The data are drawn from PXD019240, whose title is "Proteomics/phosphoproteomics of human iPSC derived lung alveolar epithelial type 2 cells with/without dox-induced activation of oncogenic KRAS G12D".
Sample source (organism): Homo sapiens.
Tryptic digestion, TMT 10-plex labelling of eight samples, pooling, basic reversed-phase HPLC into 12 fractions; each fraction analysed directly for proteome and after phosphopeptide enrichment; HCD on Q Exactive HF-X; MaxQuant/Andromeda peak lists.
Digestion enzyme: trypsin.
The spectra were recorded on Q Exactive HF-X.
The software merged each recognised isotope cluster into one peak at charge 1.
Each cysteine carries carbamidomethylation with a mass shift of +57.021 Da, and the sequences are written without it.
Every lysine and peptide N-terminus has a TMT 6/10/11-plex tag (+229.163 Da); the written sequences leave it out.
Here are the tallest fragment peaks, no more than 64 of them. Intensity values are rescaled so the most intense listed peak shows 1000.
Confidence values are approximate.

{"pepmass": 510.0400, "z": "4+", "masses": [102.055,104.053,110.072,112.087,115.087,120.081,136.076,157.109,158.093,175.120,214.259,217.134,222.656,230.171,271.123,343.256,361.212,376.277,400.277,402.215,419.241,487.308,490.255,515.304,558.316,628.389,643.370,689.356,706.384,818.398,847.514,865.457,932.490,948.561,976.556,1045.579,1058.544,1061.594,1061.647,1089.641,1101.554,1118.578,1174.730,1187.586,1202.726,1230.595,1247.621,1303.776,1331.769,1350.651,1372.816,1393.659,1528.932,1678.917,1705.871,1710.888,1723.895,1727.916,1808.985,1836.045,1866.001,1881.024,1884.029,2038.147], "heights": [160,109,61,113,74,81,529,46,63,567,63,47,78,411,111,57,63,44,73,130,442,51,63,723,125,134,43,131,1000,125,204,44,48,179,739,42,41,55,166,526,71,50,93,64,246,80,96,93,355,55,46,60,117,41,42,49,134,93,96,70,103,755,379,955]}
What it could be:
1) MEKELLEMRPFR	high
Modifications: only the fixed ones
Theoretical neutral mass: 2036.1317 Da
Share of listed intensity explained: 53%
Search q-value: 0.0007
Protein: Actin-related protein 5 (ACTR5, Q9H9F9)
Position in protein: 507-518
Protein's organism: Homo sapiens
Neutral mass: 2036.131 Da
Order not shown by the fragments: M8-R9, P10-F11
Marked peaks:
ion	m/z
y1	175.12
y3	419.24
y5	706.38
y8	1061.59
b1	361.21
b2	490.26
b3	847.51
b4	976.56
b5	1089.64
b6	1202.73
b7	1331.77
y1-H2O	157.11
y1-NH3	158.09
y3-NH3	402.22
y4-NH3	558.32
y5-NH3	689.36
y6-NH3	818.40
a4	948.56
a5	1061.65
a6	1174.73
a7	1303.78
EK internal	487.31
imm(E)	102.06
imm(M)	104.05
imm(R-NH3)	112.09
imm(F)	120.08
cleaved tag	230.17